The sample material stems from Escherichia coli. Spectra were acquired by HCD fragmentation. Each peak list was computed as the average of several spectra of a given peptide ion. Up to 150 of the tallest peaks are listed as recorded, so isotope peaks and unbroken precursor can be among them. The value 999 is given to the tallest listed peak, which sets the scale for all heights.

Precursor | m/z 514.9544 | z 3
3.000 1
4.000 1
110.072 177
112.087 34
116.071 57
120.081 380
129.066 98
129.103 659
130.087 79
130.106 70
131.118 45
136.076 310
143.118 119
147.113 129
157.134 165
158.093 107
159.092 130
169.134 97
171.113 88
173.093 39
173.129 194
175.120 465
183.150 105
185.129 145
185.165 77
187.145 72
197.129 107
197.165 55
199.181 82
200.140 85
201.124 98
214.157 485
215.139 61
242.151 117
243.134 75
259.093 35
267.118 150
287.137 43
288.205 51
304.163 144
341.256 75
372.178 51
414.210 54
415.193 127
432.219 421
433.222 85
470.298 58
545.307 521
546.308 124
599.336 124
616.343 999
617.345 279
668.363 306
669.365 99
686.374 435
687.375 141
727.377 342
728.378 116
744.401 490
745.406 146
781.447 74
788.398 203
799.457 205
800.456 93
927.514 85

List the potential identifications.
{"KVIEESLQALQER": "secure"}

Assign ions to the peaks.
y1 175.12 | y2 304.16 | y3 432.22 | y4 545.31 | y5 616.34 | y6 744.40 | b3 341.26 | b4 470.30 | b5 599.34 | b6 686.37 | b7 799.46 | b8 927.51 | y1-NH3 158.09 | y2-NH3 287.14 | y3-H2O 414.21 | y3-NH3 415.19 | y6-NH3 727.38 | b6-H2O 668.36 | b7-H2O 781.45 | internal AL-CO 157.13 | internal SL-CO 173.13 | internal AL 185.13 | internal SL 201.12 | internal LQ-CO 214.16 | internal IE-CO 215.14 | internal LQ 242.15 | internal IE 243.13 | internal EE 259.09 | internal IEE 372.18 | immonium R-NH3 112.09 | y3 isotope 433.22 | y4 isotope 546.31 | y5 isotope 617.35 | b6-H2O isotope 669.37 | b6 isotope 687.38 | y6-NH3 isotope 728.38 | y6 isotope 745.41 | b7 isotope 800.46

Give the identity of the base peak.
The signal at m/z 616.343 is annotated y5: the last 5 residues (ALQER), charge 1+.